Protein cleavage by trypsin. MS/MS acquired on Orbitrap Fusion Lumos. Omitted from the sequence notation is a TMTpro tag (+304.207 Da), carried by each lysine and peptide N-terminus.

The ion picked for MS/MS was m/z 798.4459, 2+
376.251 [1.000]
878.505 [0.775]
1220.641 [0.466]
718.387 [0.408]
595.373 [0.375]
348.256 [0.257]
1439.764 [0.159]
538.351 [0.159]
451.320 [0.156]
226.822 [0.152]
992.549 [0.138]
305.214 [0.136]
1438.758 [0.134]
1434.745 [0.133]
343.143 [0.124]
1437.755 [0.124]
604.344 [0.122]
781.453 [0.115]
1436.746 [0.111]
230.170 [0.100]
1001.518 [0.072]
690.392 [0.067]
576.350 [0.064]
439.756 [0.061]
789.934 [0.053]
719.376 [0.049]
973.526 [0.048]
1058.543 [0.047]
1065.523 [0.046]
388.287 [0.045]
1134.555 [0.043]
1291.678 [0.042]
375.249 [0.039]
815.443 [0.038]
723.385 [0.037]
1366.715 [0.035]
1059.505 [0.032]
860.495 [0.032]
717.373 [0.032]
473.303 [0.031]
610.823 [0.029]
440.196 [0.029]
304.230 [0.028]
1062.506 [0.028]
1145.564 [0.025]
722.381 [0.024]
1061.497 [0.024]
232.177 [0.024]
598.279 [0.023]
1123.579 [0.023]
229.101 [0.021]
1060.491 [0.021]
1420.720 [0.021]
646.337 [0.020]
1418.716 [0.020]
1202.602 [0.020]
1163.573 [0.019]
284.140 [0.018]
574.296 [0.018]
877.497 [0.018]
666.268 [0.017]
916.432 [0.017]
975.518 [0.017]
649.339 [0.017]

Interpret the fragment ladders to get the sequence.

A neutral mass of 1594.877 Da follows from the precursor at m/z 798.4459 with charge 2+.

y series (read from the C-terminus; start 19.018, water plus a proton):
y1 451.320: +432.302 = K(+304.21)
y2 538.351: +87.031 = S
y3 595.373: +57.022 = G
y4 781.453: +186.080 = W
y5 878.505: +97.052 = P
y6 992.549: +114.044 = N
y7 1123.579: +131.030 = M
y8 1220.641: +97.062 = P
From the last y ion to the whole peptide (MH+): 375.24 = A with the terminal +304.21

The b series goes from the N-terminus, and its starting value is a proton (1.007):
b1 376.251: +375.244 = A with the terminal +304.21
b2 473.303: +97.052 = P
b3 604.344: +131.041 = M
b4 718.387: +114.043 = N
b5 815.443: +97.056 = P
b6 1001.518: +186.075 = W
b7 1058.543: +57.025 = G
b8 1145.564: +87.021 = S
(MH+ - H2O) less the final b ion: 432.31 = K(+304.21)

Matched peptide: APMNPWGSK. Calculated mass: 1594.879 Da.

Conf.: secure
Annotated peaks: y1 451.320, y2 538.351, y3 595.373, y4 781.453, y5 878.505, y5++ 439.756, y6 992.549, y7 1123.579, y8 1220.641, y8++ 610.823, b1 376.251, b2 473.303, b3 604.344, b4 718.387, b5 815.443, b6 1001.518, b7 1058.543, b8 1145.564, y5-H2O 860.495, y6-NH3 975.518, a1 348.256, a3 576.350, a4 690.392, a6 973.526, precursor-NH3++ 789.934, internal-PM 229.101, internal-PW 284.140, internal-PMN 343.143, internal-PMNP 440.196, whole tag 305.214